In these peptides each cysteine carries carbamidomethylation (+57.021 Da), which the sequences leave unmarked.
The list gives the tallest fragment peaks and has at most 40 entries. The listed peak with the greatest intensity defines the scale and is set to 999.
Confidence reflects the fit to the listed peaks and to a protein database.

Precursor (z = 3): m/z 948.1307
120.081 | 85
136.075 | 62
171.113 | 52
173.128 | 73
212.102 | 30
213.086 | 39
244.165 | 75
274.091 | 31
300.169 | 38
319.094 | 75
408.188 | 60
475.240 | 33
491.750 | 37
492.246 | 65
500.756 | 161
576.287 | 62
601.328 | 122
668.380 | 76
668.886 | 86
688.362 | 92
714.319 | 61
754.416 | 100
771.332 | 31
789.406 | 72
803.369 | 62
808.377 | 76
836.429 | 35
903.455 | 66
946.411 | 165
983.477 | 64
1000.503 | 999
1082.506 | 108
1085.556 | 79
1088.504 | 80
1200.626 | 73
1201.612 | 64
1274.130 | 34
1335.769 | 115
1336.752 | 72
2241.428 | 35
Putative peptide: AVDPDEPVHGAPFYFSLPNTSPEISR
Posterior probability: 90%
Calculated mass: 2841.3610 Da; Precursor error: +3.3 ppm; Share of listed intensity explained: 58%; Residues whose order the peaks leave open: A1-V2, D3-A11, P12-F15, S16-L17, P22-R26
Annotation: 601.328 y5; 688.362 y6; 789.406 y7; 903.455 y8; 1000.503 y9; 500.756 y9 2+; 1200.626 y11; 171.113 b2; 1088.504 b11; 983.477 y9-NH3; 491.750 y9-H2O 2+; 492.246 y9-NH3 2+; 212.102 internal PN; 213.086 internal DP; 408.188 internal PFY; 120.081 imm F; 136.075 imm Y

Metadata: Source organism: Homo sapiens. Frag. method: HCD.